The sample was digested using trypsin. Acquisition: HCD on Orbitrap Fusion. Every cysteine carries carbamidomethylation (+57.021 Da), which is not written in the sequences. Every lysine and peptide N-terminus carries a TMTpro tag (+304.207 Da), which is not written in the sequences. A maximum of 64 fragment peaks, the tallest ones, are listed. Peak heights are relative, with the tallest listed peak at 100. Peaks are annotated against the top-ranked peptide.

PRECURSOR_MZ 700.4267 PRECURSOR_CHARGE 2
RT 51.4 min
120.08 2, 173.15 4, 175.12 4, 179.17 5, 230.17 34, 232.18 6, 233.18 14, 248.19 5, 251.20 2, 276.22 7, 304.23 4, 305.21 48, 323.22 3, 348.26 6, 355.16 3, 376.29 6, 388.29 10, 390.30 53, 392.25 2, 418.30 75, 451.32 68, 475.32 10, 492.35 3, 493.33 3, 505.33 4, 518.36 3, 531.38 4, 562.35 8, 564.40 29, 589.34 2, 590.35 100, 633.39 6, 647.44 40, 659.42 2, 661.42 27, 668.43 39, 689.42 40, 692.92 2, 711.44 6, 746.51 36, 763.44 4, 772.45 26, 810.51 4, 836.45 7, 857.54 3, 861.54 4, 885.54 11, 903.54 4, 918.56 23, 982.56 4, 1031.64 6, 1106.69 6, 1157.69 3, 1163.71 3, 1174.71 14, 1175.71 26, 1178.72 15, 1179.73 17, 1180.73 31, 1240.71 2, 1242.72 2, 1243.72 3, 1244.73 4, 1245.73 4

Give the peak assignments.
451.32: y1
564.40: y2
711.44: y3
810.51: y4
982.56: y6
418.30: b1
475.32: b2
590.35: b3
689.42: b4
836.45: b5
647.44: y3-64
746.51: y4-64
861.54: y5-64
918.56: y6-64
772.45: b5-64
885.54: b6-64
390.30: a1
562.35: a3
661.42: a4
668.43: prec-64^2
305.21: cleaved tag

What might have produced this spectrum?
IGDVM[Oxidation]LK (0.99)